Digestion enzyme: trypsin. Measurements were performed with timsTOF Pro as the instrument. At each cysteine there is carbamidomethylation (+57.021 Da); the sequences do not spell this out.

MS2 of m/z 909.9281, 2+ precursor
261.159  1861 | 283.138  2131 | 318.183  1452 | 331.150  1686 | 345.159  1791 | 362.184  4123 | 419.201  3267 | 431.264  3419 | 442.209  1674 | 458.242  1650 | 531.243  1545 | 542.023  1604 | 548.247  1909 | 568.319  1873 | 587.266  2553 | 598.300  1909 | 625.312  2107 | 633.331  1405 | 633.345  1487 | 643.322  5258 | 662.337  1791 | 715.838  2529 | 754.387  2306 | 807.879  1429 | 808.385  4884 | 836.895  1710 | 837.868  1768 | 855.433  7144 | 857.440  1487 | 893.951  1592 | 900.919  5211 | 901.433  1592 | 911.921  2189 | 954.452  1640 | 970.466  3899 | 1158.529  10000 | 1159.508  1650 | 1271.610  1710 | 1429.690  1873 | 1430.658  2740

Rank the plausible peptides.
* FGGGAGTLGMDTGEHLGNK 0.99

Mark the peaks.
1158.53: y11 | 855.43: y8 | 643.32: b8-18 | 900.92: prec-18^2 | 970.47: y9 | 431.26: y4 | 754.39: y7 | 548.25: b7 | 568.32: y5 | 1429.69: y14 | 261.16: y2 | 1271.61: y12 | 318.18: y3 | 807.88: y17^2

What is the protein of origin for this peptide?
LIM zinc-binding domain-containing protein (EDS130_LOCUS35649, A0A815LZR7, Adineta ricciae), residues 74 to 92; the same sequence is also encoded elsewhere (other genes: 1).

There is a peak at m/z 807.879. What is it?
m/z 807.879 is labelled y17^2, which refers to the last 17 residues (GGAGTLGMDTGEHLGNK), charge 2+.